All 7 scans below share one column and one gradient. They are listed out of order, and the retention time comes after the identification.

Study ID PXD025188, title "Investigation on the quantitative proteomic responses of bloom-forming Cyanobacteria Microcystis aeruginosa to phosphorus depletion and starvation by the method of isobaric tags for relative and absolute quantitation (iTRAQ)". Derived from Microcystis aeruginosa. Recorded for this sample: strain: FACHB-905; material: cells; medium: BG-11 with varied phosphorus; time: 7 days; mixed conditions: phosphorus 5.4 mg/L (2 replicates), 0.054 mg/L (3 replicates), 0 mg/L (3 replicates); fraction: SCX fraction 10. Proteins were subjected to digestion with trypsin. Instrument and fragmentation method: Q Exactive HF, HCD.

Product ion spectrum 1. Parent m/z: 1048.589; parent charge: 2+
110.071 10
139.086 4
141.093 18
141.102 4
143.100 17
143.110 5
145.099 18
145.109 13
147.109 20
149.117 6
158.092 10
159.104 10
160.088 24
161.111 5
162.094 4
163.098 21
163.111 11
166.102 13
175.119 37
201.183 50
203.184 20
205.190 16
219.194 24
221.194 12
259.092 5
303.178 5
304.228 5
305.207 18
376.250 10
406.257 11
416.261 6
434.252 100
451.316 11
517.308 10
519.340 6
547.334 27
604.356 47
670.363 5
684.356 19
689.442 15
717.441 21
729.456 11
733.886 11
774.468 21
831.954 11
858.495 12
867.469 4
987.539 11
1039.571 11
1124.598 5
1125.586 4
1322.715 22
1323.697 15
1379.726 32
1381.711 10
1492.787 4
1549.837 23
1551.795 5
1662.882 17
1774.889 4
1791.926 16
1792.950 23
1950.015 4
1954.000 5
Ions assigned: 434.25: b1, 604.36: b3, 175.12: y1, 1379.73: y13, 547.33: b2, 1549.84: y15, 1322.72: y12, 717.44: b4, 774.47: b5, 684.36: b10 2+, 1662.88: b13-H2O, 689.44: a4, 858.50: y8, 733.89: b11 2+, 987.54: y9, 1039.57: parent-H2O 2+, 406.26: a1, 729.46: y7, 831.95: y16 2+, 110.07: imm. H, 517.31: y5, 158.09: y1-NH3, 416.26: y4, 519.34: a2, 259.09: internal EE, 1124.60: y10, 1492.79: y14, 867.47: b14-H2O 2+
Proposed peptide: [+304.2054]-ELGLGPTHEEVITAVAR
Probability: 99%
tR = 29.4 min

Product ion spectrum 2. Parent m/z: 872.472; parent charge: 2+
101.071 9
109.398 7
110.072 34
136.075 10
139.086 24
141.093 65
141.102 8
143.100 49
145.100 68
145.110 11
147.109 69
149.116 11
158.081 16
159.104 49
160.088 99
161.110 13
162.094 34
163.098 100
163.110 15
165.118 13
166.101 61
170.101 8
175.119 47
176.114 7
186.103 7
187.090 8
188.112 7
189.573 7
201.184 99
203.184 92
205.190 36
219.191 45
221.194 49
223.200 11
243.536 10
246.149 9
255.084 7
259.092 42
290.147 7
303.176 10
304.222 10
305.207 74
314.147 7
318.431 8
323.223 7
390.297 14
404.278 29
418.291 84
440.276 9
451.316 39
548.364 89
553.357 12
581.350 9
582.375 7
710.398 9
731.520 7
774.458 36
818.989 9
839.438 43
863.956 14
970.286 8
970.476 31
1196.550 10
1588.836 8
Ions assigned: 548.36: y2, 418.29: b1, 305.21: cleaved tag, 839.44: b4, 451.32: y1, 774.46: y4, 970.48: b5, 390.30: a1, 863.96: parent-NH3 2+, 553.36: a2, 136.08: imm. Y, 1196.55: b7, 710.40: b3, 581.35: b2
Proposed peptide: [+304.2054]-LYEEMPEPK[+304.2054]
Probability: 99%
tR = 28.1 min

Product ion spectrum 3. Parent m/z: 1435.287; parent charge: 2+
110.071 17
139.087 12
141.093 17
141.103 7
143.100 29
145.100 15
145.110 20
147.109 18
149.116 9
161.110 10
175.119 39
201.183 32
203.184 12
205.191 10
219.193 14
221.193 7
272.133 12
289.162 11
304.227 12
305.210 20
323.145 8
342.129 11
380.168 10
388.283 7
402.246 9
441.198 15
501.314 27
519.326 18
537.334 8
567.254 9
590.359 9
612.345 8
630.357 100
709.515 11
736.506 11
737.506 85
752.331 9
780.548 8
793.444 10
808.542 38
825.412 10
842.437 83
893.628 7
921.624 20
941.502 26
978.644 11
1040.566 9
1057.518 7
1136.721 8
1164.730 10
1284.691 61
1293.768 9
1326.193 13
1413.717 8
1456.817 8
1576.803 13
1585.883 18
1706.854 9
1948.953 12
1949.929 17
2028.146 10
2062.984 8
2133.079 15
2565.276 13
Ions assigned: 630.36: y5, 737.51: b1, 842.44: y7, 1284.69: y11, 175.12: y1, 808.54: b2, 501.31: y4, 941.50: y8, 305.21: cleaved tag, 921.62: b3, 1585.88: b8, 441.20: internal VPDE, 2133.08: y18, 1576.80: y13, 1948.95: y16, 272.13: y2-NH3, 289.16: y2, 709.52: a1, 342.13: internal PDE, 978.64: b4, 825.41: y7-NH3, 2028.15: b12, 1164.73: b5, 1293.77: b6, 402.25: y3, 1040.57: y9, 612.35: y5-H2O, 1456.82: b7, 780.55: a2, 1413.72: y12, 893.63: a3
Proposed peptide: [+304.2054]-K[+304.2054]ALGWEYEPFVVPDEVLNR
Probability: 99%
tR = 41.5 min

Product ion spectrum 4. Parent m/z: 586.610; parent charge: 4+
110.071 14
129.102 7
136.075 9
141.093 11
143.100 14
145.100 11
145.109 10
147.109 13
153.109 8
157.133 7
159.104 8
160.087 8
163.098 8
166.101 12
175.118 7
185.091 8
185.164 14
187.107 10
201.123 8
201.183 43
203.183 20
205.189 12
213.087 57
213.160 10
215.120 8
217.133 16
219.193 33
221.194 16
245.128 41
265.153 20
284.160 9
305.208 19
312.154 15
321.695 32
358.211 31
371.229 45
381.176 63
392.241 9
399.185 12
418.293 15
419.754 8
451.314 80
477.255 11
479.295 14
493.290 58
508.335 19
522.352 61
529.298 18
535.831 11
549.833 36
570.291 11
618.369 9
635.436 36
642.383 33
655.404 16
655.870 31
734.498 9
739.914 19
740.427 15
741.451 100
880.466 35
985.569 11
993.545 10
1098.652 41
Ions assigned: 741.45: b4, 451.31: y1, 522.35: y2, 493.29: b6 2+, 213.09: internal PD, 371.23: b4 2+, 1098.65: b7, 245.13: internal PF, 635.44: y3, 549.83: b7 2+, 642.38: b3, 321.70: b3 2+, 655.87: b9 2+, 358.21: internal PFL, 265.15: b2 2+, 739.91: b11-H2O 2+, 508.34: y7-H2O 2+, 529.30: b2, 217.13: internal PF-CO, 312.15: internal PDV, 185.16: internal LV-CO, 110.07: imm. H, 399.19: internal PDVS, 985.57: b6, 570.29: internal PFLPD, 213.16: internal LV, 187.11: internal VS, 392.24: b1, 734.50: y4, 419.75: b5 2+, 201.12: internal SL, 185.09: internal PD-CO
Proposed peptide: [+304.2054]-SHLVPFLPDVSLVLAK[+304.2054]
Probability: 99%
tR = 45.8 min

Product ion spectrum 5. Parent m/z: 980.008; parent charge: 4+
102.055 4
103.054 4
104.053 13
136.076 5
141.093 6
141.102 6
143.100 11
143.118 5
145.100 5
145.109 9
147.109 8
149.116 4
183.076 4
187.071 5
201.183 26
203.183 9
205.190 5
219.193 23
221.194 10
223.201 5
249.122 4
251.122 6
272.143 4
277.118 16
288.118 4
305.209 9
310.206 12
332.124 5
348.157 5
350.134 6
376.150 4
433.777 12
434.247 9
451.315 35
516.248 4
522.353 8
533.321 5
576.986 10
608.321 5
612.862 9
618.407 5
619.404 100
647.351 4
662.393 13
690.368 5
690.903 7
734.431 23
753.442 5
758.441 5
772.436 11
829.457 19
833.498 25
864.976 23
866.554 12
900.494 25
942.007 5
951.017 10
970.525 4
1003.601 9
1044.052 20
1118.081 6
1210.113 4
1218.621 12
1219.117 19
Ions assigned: 619.40: y3, 451.32: y1, 900.49: b11 2+, 833.50: y5, 734.43: y4, 864.98: b10 2+, 1044.05: b14 2+, 829.46: b9 2+, 1219.12: b17 2+ 13C, 277.12: internal EF, 104.05: imm. M, 662.39: b6 2+, 433.78: b2 2+, 866.55: b2, 1218.62: b17 2+, 310.21: y3 2+, 772.44: b8 2+, 951.02: b12 2+, 612.86: b5 2+, 1003.60: y7, 305.21: cleaved tag, 522.35: y2, 690.90: b7 2+, 350.13: internal FSD, 942.01: b12-H2O 2+, 136.08: imm. Y, 332.12: internal FSD-H2O, 187.07: internal GE, 102.06: imm. E, 249.12: internal EF-CO, 970.53: b13-H2O 2+, 288.12: internal TGE
Proposed peptide: [+304.2054]-EK[+304.2054]PFNVGYNAATGEFSDMFEAGIVDPAK[+304.2054]
Probability: 99%
tR = 41.9 min

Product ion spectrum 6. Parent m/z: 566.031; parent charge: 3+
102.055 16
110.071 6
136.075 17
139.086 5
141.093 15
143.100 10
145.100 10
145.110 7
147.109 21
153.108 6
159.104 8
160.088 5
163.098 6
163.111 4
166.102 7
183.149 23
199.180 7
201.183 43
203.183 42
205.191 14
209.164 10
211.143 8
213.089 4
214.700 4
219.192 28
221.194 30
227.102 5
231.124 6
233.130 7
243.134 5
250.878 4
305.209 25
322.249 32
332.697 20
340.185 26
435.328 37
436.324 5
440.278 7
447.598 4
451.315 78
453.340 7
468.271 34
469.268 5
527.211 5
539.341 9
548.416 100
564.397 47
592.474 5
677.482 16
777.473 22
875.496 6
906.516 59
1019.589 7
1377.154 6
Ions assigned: 451.32: y1, 906.52: b5, 564.40: y2, 468.27: b1, 340.19: internal PLE, 305.21: cleaved tag, 777.47: b4, 136.08: imm. Y, 677.48: y3, 102.06: imm. E, 539.34: a2, 1019.59: b6, 440.28: a1
Proposed peptide: [+304.2054]-YVPLEILLK[+304.2054]
Probability: 99%
tR = 43.9 min

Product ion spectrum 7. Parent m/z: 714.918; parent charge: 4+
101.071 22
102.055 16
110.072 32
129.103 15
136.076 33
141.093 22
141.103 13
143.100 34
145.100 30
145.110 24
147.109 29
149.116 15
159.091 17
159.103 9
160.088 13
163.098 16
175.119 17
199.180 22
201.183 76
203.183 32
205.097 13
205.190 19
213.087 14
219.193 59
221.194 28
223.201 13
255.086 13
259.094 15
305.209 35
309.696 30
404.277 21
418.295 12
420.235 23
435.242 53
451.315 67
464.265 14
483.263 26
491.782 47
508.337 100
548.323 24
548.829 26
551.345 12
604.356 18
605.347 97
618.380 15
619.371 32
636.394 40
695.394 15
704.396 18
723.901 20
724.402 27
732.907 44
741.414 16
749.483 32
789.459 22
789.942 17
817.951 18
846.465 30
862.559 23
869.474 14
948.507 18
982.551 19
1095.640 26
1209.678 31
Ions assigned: 508.34: y2, 605.35: b8 2+, 451.32: y1, 435.24: b5 2+, 491.78: b6 2+, 732.91: b11 2+, 636.39: y3, 305.21: cleaved tag, 619.37: y3-NH3, 749.48: y4, 110.07: imm. H, 1209.68: b8, 846.47: b14 2+, 724.40: b11-NH3 2+, 483.26: b6-NH3 2+, 1095.64: b7, 548.83: b7 2+ 13C, 548.32: b7 2+, 862.56: y5, 420.24: b1, 789.46: b12 2+, 101.07: imm. Q, 723.90: b11-H2O 2+, 982.55: b6, 604.36: b3, 948.51: b16 2+, 704.40: b10 2+, 817.95: b13 2+, 741.41: b4, 618.38: y3-H2O, 695.39: b10-H2O 2+, 869.47: b5, 205.10: internal GF
Proposed peptide: [+304.2054]-DALHQLINPTGLGGFGVLIQGK[+304.2054]
Probability: 99%
tR = 43.5 min